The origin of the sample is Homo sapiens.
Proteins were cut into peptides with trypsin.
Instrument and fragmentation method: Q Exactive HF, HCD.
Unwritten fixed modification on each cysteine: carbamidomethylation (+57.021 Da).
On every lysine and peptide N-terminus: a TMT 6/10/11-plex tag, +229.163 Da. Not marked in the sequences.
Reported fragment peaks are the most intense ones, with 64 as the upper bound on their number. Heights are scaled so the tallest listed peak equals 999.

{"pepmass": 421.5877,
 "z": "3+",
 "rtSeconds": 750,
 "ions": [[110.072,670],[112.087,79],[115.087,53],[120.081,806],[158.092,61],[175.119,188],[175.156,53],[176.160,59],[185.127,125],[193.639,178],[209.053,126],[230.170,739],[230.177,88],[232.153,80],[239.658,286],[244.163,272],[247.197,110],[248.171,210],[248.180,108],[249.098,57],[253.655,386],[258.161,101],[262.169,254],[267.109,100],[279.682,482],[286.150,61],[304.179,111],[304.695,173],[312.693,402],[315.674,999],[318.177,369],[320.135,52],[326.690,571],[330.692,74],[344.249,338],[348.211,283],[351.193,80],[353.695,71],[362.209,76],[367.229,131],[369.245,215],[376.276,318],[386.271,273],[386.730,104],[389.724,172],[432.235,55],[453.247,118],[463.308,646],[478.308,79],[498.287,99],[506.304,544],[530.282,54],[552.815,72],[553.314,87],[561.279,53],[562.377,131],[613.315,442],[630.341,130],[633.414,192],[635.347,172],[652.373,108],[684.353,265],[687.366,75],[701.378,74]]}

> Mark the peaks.
y1 +K = 376.28 | y2 +S = 463.31 | y3 +V = 562.38 | y4 +A = 633.41 | b1 +R = 386.27 | b1²⁺ = 193.64 | b2²⁺ +E = 258.16 | b3 +D = 630.34 | b3²⁺ = 315.67 | b4 +A = 701.38 | b4²⁺ = 351.19 | b2-NH3 = 498.29 | b3-NH3 = 613.32 | b4-NH3 = 684.35 | imm(R-NH3) = 112.09 | tag ion = 230.17

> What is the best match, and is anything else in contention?
REDAVSK
How sure: secure, 99%

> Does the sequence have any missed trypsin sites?
1, namely after R1.

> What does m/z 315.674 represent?
m/z 315.674 is identified as b3²⁺, representing the first 3 residues (RED), charge 2+.